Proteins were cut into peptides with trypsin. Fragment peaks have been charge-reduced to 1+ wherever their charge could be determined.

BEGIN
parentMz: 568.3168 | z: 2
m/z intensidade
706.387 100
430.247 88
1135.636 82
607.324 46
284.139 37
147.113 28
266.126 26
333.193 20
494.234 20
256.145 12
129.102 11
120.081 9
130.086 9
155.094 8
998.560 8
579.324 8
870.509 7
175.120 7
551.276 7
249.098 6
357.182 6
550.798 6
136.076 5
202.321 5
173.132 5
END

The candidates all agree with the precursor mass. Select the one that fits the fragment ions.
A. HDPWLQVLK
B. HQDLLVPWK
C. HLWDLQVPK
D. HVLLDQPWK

The peptide is HQDLLVPWK (B).

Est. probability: 99%
Explained peaks: 129.102 [y1-H2O] | 130.086 [y1-NH3] | 147.113 [y1] | 249.098 [b2-NH3] | 256.145 [internal PW-CO] | 266.126 [b2] | 284.139 [internal PW] | 333.193 [y2] | 430.247 [y3] | 494.234 [b4] | 579.324 [a5] | 607.324 [b5] | 706.387 [b6] | 870.509 [y7] | 998.560 [y8]